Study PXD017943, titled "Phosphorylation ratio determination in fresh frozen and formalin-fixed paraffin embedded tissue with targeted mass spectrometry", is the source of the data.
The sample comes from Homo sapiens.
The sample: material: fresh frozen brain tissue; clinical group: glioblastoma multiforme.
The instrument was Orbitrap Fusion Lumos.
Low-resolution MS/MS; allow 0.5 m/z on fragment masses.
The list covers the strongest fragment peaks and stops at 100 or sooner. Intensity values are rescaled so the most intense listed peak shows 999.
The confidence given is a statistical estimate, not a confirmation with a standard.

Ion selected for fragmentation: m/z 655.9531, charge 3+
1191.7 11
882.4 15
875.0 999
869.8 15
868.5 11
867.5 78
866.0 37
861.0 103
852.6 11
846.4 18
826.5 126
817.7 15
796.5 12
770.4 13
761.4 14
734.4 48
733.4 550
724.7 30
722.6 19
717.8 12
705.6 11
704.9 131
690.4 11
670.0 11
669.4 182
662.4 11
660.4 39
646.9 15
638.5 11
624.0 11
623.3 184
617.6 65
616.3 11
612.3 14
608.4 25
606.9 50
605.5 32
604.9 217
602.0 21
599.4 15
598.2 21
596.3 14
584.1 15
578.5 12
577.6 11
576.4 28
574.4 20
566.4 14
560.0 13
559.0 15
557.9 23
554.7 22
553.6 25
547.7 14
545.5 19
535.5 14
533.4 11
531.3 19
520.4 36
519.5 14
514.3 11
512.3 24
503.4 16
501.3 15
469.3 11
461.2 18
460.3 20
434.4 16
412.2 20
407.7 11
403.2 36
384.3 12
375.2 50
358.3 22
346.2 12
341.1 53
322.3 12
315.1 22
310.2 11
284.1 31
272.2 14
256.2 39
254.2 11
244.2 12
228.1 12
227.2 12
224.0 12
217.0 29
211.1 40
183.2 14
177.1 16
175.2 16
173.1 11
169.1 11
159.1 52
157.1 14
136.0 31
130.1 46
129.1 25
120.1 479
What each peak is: none made
Proposed sequence: not identified
Measured neutral mass: 1964.837 Da